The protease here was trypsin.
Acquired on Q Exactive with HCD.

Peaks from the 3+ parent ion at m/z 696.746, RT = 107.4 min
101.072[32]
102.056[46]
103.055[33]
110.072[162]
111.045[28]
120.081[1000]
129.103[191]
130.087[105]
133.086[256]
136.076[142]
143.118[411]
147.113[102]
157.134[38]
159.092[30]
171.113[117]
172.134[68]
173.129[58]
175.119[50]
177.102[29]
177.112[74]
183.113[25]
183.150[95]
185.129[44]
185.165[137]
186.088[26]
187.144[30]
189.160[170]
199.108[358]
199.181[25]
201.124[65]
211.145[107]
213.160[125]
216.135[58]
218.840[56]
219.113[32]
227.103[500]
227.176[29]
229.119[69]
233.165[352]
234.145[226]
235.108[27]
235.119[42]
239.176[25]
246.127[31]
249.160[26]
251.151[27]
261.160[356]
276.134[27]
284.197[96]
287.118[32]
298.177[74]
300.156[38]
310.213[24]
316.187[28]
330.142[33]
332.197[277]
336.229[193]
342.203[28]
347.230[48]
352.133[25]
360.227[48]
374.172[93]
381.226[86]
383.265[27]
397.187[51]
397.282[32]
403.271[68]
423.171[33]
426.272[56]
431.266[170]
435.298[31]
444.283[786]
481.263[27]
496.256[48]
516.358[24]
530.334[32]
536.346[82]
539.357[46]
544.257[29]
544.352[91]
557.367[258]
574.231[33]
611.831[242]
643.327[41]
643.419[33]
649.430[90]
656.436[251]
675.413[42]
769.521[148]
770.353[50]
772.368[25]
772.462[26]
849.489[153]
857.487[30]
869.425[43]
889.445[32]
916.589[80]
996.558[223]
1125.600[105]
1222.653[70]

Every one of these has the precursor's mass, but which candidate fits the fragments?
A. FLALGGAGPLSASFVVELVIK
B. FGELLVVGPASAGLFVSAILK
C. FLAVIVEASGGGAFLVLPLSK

Answer: C
Tally of matched b and y ions: 3 for A, 2 for B and 14 for C.

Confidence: 99%
Explained peaks:
  102.056 immonium E
  120.081 immonium F
  129.103 y1-H2O+
  130.087 y1-NH3+
  143.118 internal AV-CO
  147.113 y1+
  157.134 internal LA-CO
  171.113 internal AV
  173.129 internal LS-CO
  183.113 internal LS-H2O
  183.150 internal LP-CO
  185.129 internal LA
  185.165 internal VI-CO
  186.088 internal GGA
  201.124 internal LS
  211.145 internal LP
  213.160 internal VI
  216.135 y2-H2O+
  219.113 internal AF
  229.119 internal VE
  233.165 a2+
  234.145 y2+
  261.160 b2+
  276.134 internal GAF
  284.197 internal LAV
  298.177 internal PLS
  300.156 internal VEA
  310.213 internal VLP
  332.197 b3+
  342.203 internal IVE
  347.230 y3+
  360.227 internal FLV
  383.265 internal AVIV
  397.282 internal LAVI
  403.271 a4+
  426.272 y4-H2O+
  431.266 b4+
  444.283 y4+
  516.358 a5+
  539.357 y5-H2O+
  544.352 b5+
  557.367 y5+
  643.419 b6+
  656.436 y6+
  769.521 y7+
  772.462 b7+
  916.589 y8+